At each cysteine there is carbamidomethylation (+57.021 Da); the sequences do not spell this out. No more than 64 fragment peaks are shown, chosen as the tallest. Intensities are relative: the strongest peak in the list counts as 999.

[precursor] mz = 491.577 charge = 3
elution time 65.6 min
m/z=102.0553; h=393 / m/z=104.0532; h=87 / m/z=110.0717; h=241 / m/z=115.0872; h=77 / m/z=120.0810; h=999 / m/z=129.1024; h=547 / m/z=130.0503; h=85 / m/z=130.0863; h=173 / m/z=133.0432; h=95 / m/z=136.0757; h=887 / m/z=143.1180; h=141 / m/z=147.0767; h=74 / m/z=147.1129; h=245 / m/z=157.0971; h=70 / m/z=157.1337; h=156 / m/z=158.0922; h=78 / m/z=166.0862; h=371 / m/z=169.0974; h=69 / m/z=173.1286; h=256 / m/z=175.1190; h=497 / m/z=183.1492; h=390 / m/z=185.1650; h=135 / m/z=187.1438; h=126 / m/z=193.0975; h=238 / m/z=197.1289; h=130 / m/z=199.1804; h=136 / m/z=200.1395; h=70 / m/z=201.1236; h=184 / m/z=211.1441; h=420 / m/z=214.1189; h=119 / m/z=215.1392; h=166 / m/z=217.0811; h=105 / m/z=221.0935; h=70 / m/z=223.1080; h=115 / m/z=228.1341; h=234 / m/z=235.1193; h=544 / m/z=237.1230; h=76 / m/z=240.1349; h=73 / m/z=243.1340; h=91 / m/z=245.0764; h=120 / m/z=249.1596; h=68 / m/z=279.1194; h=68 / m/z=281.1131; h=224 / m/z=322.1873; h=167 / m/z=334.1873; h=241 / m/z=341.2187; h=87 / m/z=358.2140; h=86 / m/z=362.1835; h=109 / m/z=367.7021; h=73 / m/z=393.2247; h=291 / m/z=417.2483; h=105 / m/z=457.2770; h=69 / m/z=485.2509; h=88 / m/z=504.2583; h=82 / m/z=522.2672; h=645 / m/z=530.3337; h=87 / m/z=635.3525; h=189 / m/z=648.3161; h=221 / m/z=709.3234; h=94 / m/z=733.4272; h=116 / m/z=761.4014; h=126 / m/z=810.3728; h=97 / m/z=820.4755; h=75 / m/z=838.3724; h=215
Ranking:
#1 PHVPYDEIEAFR (almost certain)
Modified residues: none; Matched intensity: 49%; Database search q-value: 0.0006; Taxon: Giardia intestinalis; Stretches of unproven order: P1-H2, P4-E7
Assigned peaks:
m/z 120.0810: F immonium
m/z 136.0757: Y immonium
m/z 522.2672: y4
m/z 235.1193: b2
m/z 175.1190: y1
m/z 102.0553: E immonium
m/z 393.2247: y3
m/z 334.1873: b3
m/z 110.0717: H immonium
m/z 838.3724: b7
m/z 635.3525: y5
m/z 322.1873: y2
m/z 215.1392: int. EI-28
m/z 197.1289: int. VP
m/z 245.0764: int. DE
m/z 217.0811: int. DE-28
m/z 810.3728: a7
m/z 243.1340: int. EI
m/z 504.2583: y4-18
m/z 158.0922: y1-17

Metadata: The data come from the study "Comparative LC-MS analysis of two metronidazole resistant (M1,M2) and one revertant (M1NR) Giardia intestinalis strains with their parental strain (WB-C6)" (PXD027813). In terms of species, the sample is from Giardia lamblia ATCC 50803. Sample details: material: trophozoite cells; medium: TYI-S-33; strain: WB-C6; genotype: parental, metronidazole sensitive. The proteins underwent trypsin digestion. The mass spectrometer used was Q Exactive Plus, with HCD as the fragmentation method.